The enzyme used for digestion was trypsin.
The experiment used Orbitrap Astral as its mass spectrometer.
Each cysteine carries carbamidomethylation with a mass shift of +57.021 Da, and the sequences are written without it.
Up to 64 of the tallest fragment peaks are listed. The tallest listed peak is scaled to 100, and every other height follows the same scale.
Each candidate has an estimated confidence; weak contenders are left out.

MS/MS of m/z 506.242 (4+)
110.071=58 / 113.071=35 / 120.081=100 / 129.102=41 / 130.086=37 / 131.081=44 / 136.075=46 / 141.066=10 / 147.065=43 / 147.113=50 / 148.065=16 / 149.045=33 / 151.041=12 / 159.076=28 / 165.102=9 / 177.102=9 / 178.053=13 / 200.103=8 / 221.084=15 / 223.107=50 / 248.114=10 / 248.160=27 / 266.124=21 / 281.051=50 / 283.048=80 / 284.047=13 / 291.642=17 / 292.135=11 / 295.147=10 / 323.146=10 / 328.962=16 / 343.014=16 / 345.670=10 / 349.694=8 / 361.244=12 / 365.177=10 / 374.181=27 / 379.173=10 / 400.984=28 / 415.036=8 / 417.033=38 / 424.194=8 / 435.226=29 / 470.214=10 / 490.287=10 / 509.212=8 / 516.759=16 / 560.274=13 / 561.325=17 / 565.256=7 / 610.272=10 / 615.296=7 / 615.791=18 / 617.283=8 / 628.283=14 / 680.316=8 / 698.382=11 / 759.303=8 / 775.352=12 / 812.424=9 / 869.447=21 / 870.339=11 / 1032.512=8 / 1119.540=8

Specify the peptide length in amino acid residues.
The peptide has 19 residues.

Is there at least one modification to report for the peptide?
The answer is no.

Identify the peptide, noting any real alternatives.
#1 GTGAHGFFQSYGNHAELTK - 99%

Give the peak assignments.
110.071 [imm. H] | 120.081 [imm. F] | 129.102 [y1-H2O] | 130.086 [y1-NH3] | 131.081 [a2] | 136.075 [imm. Y] | 141.066 [b2-H2O] | 147.113 [y1] | 159.076 [b2] | 248.160 [y2] | 266.124 [internal GAH] | 323.146 [internal NHA] | 349.694 [y6^2+] | 361.244 [y3] | 379.173 [b8-H2O^2+] | 424.194 [b5] | 435.226 [y8^2+] | 490.287 [y4] | 516.759 [y9^2+] | 560.274 [y10^2+] | 561.325 [y5] | 610.272 [b7-H2O] | 615.296 [y11-H2O^2+] | 615.791 [y11-NH3^2+] | 628.283 [b7] | 698.382 [y6] | 775.352 [b8] | 812.424 [y7] | 869.447 [y8] | 1032.512 [y9] | 1119.540 [y10]

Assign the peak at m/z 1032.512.
Ion: y9. m/z: 1032.512. Corresponds to the last 9 residues (YGNHAELTK), charge 1+.

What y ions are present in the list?
y1, y2, y3, y4, y5, y6, y7, y8, y9 and y10.